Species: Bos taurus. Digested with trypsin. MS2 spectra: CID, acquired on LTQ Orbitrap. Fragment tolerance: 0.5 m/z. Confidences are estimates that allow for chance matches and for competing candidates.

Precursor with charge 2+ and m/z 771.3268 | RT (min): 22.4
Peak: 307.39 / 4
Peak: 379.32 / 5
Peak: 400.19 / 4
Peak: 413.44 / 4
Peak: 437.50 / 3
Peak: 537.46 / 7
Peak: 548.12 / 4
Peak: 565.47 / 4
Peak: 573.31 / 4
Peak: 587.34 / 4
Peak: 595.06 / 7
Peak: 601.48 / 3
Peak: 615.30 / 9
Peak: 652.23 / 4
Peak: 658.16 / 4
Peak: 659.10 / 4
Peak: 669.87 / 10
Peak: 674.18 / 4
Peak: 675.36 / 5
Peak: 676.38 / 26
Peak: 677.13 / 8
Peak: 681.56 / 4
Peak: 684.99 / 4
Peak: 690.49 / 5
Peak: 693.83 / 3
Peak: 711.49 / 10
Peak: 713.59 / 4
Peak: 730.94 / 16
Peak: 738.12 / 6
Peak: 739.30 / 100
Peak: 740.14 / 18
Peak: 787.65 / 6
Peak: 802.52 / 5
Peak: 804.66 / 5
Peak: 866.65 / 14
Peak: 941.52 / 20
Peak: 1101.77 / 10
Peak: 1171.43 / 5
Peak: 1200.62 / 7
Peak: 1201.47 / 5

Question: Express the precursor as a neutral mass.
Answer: 1540.639 Da [(m/z − 1.00728) × 2].

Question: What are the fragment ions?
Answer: y2 +C[+57.0215]K at 307.39, y6 at 676.38, y8 +HQ at 941.52, y9 +C[+57.0215] at 1101.77, y10 +V at 1200.62, b7 at 866.65, a5 at 573.31, y10+i at 1201.47

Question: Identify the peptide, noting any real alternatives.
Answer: GM[+15.9949]HVC[+57.0215]HQPGNTC[+57.0215]K, probability 95%

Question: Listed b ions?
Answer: b7.

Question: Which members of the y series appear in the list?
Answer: y2, y6, y8, y9 and y10.

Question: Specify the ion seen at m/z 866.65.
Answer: The signal at m/z 866.65 is annotated b7: the first 7 residues (GMHVCHQ), charge 1+.